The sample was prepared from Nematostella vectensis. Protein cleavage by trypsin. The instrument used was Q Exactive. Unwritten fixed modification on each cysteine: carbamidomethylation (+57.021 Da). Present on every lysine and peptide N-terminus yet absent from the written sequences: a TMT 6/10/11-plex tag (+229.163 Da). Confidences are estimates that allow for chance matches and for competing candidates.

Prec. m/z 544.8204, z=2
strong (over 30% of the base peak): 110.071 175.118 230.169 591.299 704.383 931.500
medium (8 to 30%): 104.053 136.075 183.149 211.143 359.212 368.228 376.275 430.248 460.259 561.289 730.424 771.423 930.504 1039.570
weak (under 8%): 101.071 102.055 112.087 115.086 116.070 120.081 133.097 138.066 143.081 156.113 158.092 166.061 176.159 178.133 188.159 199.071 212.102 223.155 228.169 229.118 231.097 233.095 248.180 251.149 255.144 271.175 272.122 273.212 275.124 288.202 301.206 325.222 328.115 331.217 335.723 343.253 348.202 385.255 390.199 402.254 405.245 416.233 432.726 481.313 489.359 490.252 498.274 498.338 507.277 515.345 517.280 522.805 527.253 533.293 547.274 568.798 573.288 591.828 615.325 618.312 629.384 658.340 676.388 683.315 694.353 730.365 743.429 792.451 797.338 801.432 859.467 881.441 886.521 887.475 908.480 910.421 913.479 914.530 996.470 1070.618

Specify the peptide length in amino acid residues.
It contains 7 residues.

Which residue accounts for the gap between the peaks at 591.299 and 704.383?
Observed difference: 113.084. Matching residue: leucine or isoleucine (L/I). Residue mass: 113.084.

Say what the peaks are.
y1 (175.118) | y2 (288.202) | y3 (385.255) | y4 (498.338) | y5 (629.384) | y6 (730.424) | b1 (359.212) | b2 (460.259) | b3 (591.299) | b4 (704.383) | b5 (801.432) | y1-NH3 (158.092) | y2-NH3 (271.175) | y3-NH3 (368.228) | y4-NH3 (481.313) | b3-H2O (573.288) | a1 (331.217) | a4 (676.388) | immonium E (102.055) | immonium M (104.053) | immonium R-NH3 (112.087) | tag ion (230.169)

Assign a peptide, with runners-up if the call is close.
ETMLPIR
Est. probability: 0.99